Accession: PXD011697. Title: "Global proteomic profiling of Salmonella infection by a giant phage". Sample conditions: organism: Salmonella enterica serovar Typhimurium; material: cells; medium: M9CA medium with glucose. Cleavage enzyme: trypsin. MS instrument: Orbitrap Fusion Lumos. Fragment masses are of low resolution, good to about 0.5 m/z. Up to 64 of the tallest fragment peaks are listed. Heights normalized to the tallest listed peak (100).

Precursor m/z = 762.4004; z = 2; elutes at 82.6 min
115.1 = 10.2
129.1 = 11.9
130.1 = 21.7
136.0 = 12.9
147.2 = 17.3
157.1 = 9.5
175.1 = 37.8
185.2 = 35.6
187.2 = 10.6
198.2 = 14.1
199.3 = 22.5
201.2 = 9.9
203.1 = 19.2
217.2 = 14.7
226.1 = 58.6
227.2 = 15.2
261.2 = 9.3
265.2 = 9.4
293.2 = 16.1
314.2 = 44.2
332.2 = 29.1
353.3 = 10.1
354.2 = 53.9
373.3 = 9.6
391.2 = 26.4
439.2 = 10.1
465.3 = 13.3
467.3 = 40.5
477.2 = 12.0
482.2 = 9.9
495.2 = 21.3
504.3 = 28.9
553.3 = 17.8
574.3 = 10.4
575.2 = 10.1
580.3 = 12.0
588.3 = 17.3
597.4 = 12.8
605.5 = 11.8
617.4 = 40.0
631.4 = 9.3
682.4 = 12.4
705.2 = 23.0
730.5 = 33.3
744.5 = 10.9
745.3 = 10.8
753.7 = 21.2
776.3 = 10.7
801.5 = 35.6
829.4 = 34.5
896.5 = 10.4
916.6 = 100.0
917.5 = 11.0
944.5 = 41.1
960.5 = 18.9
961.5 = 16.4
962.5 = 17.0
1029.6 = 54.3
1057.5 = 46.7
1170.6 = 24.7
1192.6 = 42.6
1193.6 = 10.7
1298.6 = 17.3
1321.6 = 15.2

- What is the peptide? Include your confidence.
  TTEYIDALLLSER
Confidence: 99%

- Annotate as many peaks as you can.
  Imm-Y 136.0, y1-H2O 157.1, y1 or a2 175.1, b2-H2O 185.2, b2 203.1, b3-H2O 314.2, b3 332.2, y3 391.2, b4-H2O 477.2, b4 495.2, y4 504.3, a5 580.3, y5 617.4, y6 730.5, precursor-H2O²⁺ 753.7, b7-H2O 776.3, y7 801.5, y8 916.6, y8 isotope 917.5, y9 1029.6, y10 1192.6, y10 isotope 1193.6, y11 or a12 1321.6

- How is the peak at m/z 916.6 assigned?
  The peak at m/z 916.6 is y8: the last 8 residues (DALLLSER), charge 1+.